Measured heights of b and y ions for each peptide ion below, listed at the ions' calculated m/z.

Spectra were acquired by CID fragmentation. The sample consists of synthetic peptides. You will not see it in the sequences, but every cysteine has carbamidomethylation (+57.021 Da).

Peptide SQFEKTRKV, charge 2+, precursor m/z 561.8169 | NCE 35
x=216.098 | rel=17 | id=b2; x=246.181 | rel=11 | id=y2; x=316.216 | rel=5 | id=y5++; x=363.166 | rel=25 | id=b3; x=402.282 | rel=20 | id=y3; x=439.230 | rel=8 | id=b7++
x=454.272 | rel=71 | id=y7++; x=492.209 | rel=8 | id=b4; x=503.330 | rel=100 | id=y4; x=518.301 | rel=15 | id=y8++; x=620.304 | rel=6 | id=b5; x=631.425 | rel=31 | id=y5
x=760.468 | rel=25 | id=y6; x=877.453 | rel=18 | id=b7; x=907.536 | rel=37 | id=y7

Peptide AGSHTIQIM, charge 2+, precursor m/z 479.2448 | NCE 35
x=150.058 | rel=25 | id=y1; x=227.606 | rel=3 | id=b5++; x=263.142 | rel=45 | id=y2; x=348.177 | rel=20 | id=b7++; x=353.157 | rel=3 | id=b4; x=391.201 | rel=53 | id=y3
x=404.719 | rel=100 | id=b8++; x=415.215 | rel=2 | id=y7++; x=443.726 | rel=2 | id=y8++; x=454.204 | rel=6 | id=b5; x=504.285 | rel=1 | id=y4; x=567.289 | rel=12 | id=b6
x=605.333 | rel=4 | id=y5; x=695.347 | rel=100 | id=b7; x=808.431 | rel=97 | id=b8

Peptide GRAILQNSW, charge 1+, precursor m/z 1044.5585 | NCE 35
x=398.251 | rel=21 | id=b4; x=406.172 | rel=14 | id=y3; x=511.335 | rel=29 | id=b5; x=534.231 | rel=14 | id=y4; x=639.394 | rel=50 | id=b6; x=647.315 | rel=21 | id=y5
x=753.437 | rel=86 | id=b7; x=840.469 | rel=100 | id=b8; x=987.537 | rel=14 | id=y8

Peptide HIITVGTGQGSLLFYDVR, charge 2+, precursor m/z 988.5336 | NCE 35
x=274.187 | rel=1 | id=y2; x=364.234 | rel=12 | id=b3; x=389.214 | rel=3 | id=y3; x=454.253 | rel=2 | id=b9++; x=465.282 | rel=6 | id=b4; x=482.764 | rel=2 | id=b10++
x=526.280 | rel=2 | id=b11++; x=535.287 | rel=1 | id=y9++; x=552.278 | rel=17 | id=y4; x=564.350 | rel=17 | id=b5; x=621.372 | rel=7 | id=b6; x=639.364 | rel=5 | id=b13++
x=678.351 | rel=2 | id=y12++; x=699.346 | rel=33 | id=y5; x=706.862 | rel=2 | id=y13++; x=722.420 | rel=10 | id=b7; x=756.396 | rel=4 | id=y14++; x=779.441 | rel=8 | id=b8
x=794.430 | rel=4 | id=b15++; x=812.430 | rel=26 | id=y6; x=851.944 | rel=4 | id=b16++; x=863.462 | rel=3 | id=y16++; x=901.478 | rel=1 | id=b17++; x=907.500 | rel=18 | id=b9
x=920.004 | rel=4 | id=y17++; x=925.514 | rel=18 | id=y7; x=964.521 | rel=18 | id=b10; x=1012.546 | rel=13 | id=y8; x=1051.553 | rel=9 | id=b11; x=1069.568 | rel=25 | id=y9
x=1164.637 | rel=14 | id=b12; x=1197.626 | rel=11 | id=y10; x=1254.648 | rel=38 | id=y11; x=1277.721 | rel=27 | id=b13; x=1355.695 | rel=20 | id=y12; x=1412.717 | rel=100 | id=y13
x=1424.790 | rel=31 | id=b14; x=1511.785 | rel=17 | id=y14; x=1587.853 | rel=10 | id=b15; x=1612.833 | rel=34 | id=y15; x=1702.880 | rel=23 | id=b16; x=1725.917 | rel=53 | id=y16
x=1801.948 | rel=12 | id=b17

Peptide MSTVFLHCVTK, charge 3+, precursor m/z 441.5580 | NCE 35
x=219.080 | rel=6 | id=b2; x=322.663 | rel=2 | id=y5++; x=379.205 | rel=2 | id=y6++; x=419.196 | rel=2 | id=b4; x=452.739 | rel=10 | id=y7++; x=502.273 | rel=11 | id=y8++
x=507.260 | rel=2 | id=y4; x=552.797 | rel=69 | id=y9++; x=596.313 | rel=100 | id=y10++; x=644.318 | rel=3 | id=y5; x=757.403 | rel=1 | id=y6; x=904.471 | rel=2 | id=y7

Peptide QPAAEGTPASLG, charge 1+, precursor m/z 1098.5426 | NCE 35
x=444.245 | rel=23 | id=y5; x=497.235 | rel=3 | id=b5; x=545.293 | rel=5 | id=y6; x=554.257 | rel=3 | id=b6; x=602.314 | rel=7 | id=y7; x=655.305 | rel=34 | id=b7
x=731.357 | rel=9 | id=y8; x=752.357 | rel=2 | id=b8; x=802.394 | rel=10 | id=y9; x=823.394 | rel=18 | id=b9; x=910.427 | rel=26 | id=b10; x=970.484 | rel=100 | id=y11
x=1023.511 | rel=95 | id=b11

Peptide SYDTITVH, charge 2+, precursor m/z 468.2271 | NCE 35
x=156.077 | rel=4 | id=y1; x=251.103 | rel=35 | id=b2; x=255.145 | rel=3 | id=y2; x=356.193 | rel=19 | id=y3; x=366.130 | rel=17 | id=b3; x=424.711 | rel=2 | id=y7++
x=570.325 | rel=21 | id=y5; x=580.261 | rel=8 | id=b5; x=681.309 | rel=1 | id=b6; x=685.352 | rel=100 | id=y6

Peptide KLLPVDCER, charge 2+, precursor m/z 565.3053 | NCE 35
x=175.119 | rel=1 | id=y1; x=242.186 | rel=5 | id=b2; x=339.647 | rel=2 | id=y5++; x=355.270 | rel=26 | id=b3; x=388.174 | rel=13 | id=y6++; x=444.716 | rel=13 | id=y7++
x=464.192 | rel=25 | id=y3; x=551.392 | rel=2 | id=b5; x=579.219 | rel=6 | id=y4; x=666.419 | rel=17 | id=b6; x=678.288 | rel=5 | id=y5; x=775.340 | rel=100 | id=y6
x=888.424 | rel=45 | id=y7; x=955.492 | rel=3 | id=b8; x=1001.508 | rel=28 | id=y8

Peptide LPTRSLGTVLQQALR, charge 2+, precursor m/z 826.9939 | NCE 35
x=288.203 | rel=5 | id=y2; x=312.192 | rel=4 | id=b3; x=359.240 | rel=8 | id=y3; x=414.259 | rel=3 | id=y7++; x=463.277 | rel=4 | id=b9++; x=464.782 | rel=3 | id=y8++
x=468.293 | rel=20 | id=b4; x=487.299 | rel=14 | id=y4; x=493.293 | rel=4 | id=y9++; x=519.819 | rel=12 | id=b10++; x=549.835 | rel=5 | id=y10++; x=555.325 | rel=14 | id=b5
x=583.848 | rel=7 | id=b11++; x=593.351 | rel=4 | id=y11++; x=615.357 | rel=18 | id=y5; x=647.878 | rel=14 | id=b12++; x=668.409 | rel=18 | id=b6; x=671.402 | rel=30 | id=y12++
x=683.396 | rel=15 | id=b13++; x=721.926 | rel=30 | id=y13++; x=725.430 | rel=15 | id=b7; x=728.441 | rel=50 | id=y6; x=739.938 | rel=16 | id=b14++; x=770.452 | rel=27 | id=y14++
x=925.547 | rel=38 | id=b9; x=928.557 | rel=23 | id=y8; x=985.579 | rel=86 | id=y9; x=1038.631 | rel=38 | id=b10; x=1098.663 | rel=49 | id=y10; x=1166.689 | rel=39 | id=b11
x=1185.695 | rel=100 | id=y11; x=1294.748 | rel=23 | id=b12; x=1365.785 | rel=19 | id=b13; x=1478.869 | rel=53 | id=b14

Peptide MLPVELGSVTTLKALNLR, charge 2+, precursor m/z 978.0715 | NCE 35
x=402.246 | rel=2 | id=y3; x=515.330 | rel=4 | id=y4; x=570.296 | rel=3 | id=b5; x=586.367 | rel=11 | id=y5; x=636.885 | rel=2 | id=y12++; x=683.380 | rel=4 | id=b6
x=693.427 | rel=4 | id=y13++; x=714.462 | rel=11 | id=y6; x=740.401 | rel=2 | id=b7; x=757.949 | rel=6 | id=y14++; x=827.546 | rel=8 | id=y7; x=834.474 | rel=3 | id=b16++
x=856.009 | rel=100 | id=y16++; x=891.016 | rel=1 | id=b17++; x=912.551 | rel=4 | id=y17++; x=926.502 | rel=2 | id=b9; x=928.594 | rel=9 | id=y8; x=1029.641 | rel=27 | id=y9
x=1128.597 | rel=8 | id=b11; x=1215.742 | rel=12 | id=y11; x=1241.681 | rel=1 | id=b12; x=1272.763 | rel=31 | id=y12; x=1385.848 | rel=10 | id=y13; x=1440.813 | rel=2 | id=b14
x=1514.890 | rel=5 | id=y14; x=1553.897 | rel=3 | id=b15; x=1613.958 | rel=2 | id=y15; x=1711.011 | rel=3 | id=y16

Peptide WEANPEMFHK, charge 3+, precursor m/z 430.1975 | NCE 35
x=216.124 | rel=3 | id=y3++; x=281.644 | rel=10 | id=y4++; x=316.129 | rel=23 | id=b2; x=394.692 | rel=32 | id=y6++; x=431.240 | rel=3 | id=y3; x=451.713 | rel=10 | id=y7++
x=487.232 | rel=100 | id=y8++; x=501.209 | rel=10 | id=b4; x=551.753 | rel=87 | id=y9++; x=562.281 | rel=42 | id=y4; x=571.740 | rel=10 | id=b9++; x=598.262 | rel=6 | id=b5
x=727.305 | rel=6 | id=b6; x=788.376 | rel=6 | id=y6

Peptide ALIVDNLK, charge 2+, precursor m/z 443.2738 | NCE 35
x=185.128 | rel=32 | id=b2; x=298.213 | rel=21 | id=b3; x=351.213 | rel=35 | id=y6++; x=374.240 | rel=1 | id=y3; x=397.281 | rel=7 | id=b4; x=407.755 | rel=2 | id=y7++
x=489.267 | rel=15 | id=y4; x=588.335 | rel=62 | id=y5; x=701.419 | rel=100 | id=y6